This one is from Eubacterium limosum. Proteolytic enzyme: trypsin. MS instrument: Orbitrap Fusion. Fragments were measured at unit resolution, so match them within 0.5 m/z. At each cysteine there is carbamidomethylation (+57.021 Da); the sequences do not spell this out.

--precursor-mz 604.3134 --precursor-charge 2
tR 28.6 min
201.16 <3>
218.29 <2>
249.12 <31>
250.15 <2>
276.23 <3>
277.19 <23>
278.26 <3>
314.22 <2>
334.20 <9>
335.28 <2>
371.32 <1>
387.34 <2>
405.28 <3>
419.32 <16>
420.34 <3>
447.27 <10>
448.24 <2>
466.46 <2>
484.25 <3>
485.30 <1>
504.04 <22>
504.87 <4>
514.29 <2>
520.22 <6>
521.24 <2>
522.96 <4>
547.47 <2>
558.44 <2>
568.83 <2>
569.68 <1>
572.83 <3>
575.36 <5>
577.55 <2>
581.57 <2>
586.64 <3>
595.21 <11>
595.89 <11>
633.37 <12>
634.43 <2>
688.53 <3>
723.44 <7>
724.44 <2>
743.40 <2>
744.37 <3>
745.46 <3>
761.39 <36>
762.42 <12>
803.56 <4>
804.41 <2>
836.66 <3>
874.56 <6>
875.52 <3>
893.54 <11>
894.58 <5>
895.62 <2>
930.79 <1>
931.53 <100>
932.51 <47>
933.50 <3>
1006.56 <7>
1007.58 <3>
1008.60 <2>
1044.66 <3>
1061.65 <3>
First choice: YLGIQLDEEK
Assignment confidence: 0.99
Modifications: none
Monoisotopic mass: 1206.6132 Da
Precursor error: -0.8 ppm
Matched intensity: 64%
Cleavages seen: 9 of 9
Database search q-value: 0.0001
Source protein: Acetate kinase (ackA, A0AAC9QVB0)
Matched peaks: 249.12: a2, 276.23: y2, 277.19: b2, 334.20: b3, 405.28: y3, 419.32: a4, 447.27: b4, 448.24: b4 M+1, 466.46: y8^2+, 520.22: y4, 521.24: y4 M+1, 522.96: y9^2+, 575.36: b5, 595.21: p-18^2+, 633.37: y5, 634.43: y5 M+1, 688.53: b6, 743.40: y6-18, 744.37: y6-17, 761.39: y6, 762.42: y6 M+1, 803.56: b7, 804.41: b7 M+1, 874.56: y7, 875.52: y7 M+1, 931.53: y8, 1061.65: b9